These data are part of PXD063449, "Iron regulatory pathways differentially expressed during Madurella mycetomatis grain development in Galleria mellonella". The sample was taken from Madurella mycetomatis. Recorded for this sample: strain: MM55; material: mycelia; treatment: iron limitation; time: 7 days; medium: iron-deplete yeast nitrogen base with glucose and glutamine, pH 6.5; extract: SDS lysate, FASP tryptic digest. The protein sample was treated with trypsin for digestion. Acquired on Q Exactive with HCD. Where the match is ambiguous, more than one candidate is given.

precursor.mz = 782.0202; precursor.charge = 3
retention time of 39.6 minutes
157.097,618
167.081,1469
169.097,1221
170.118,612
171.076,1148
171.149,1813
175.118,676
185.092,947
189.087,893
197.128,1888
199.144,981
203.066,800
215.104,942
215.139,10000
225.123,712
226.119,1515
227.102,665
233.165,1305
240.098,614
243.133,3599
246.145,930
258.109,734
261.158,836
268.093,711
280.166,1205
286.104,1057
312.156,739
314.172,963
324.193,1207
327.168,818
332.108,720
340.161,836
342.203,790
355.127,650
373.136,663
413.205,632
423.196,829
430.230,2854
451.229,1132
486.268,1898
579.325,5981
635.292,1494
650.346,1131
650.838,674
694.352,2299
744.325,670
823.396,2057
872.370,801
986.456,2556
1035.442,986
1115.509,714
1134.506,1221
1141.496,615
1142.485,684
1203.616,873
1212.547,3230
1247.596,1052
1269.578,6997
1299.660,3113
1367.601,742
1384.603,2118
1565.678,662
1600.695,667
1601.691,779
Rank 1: EIVVDSTSEDGPEYEDFREK [0.99]
Modified residues: none | Theoretical neutral mass: 2343.0390 Da | Bonds covered: 11 of 19 | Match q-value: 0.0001 | From protein: Cofilin (MMYC01_201386, A0A175WC85) | Protein's organism: Madurella mycetomatis | Observed mass: 2343.039 Da | Order not fixed by the main ion series: E1-I2, V4-T7, S8-E9, F17-K20
Fragment annotation: y(4) 579.325, y(5) 694.352, y(6) 823.396, y(7) 986.456, y(8) 1115.509, y(9) 1212.547, y(10) 1269.578, y(10)²⁺ 635.292, y(11) 1384.603, y(13) 1600.695, b(2) 243.133, b(3) 342.203, b(2)-H2O 225.123, b(3)-H2O 324.193, a(2) 215.139, ST-H2O internal 171.076, VV-CO internal 171.149, ST internal 189.087, VV internal 199.144, DS internal 203.066, VD internal 215.104, PE internal 227.102, VVD internal 314.172, SED internal 332.108, y(13)+i 1601.691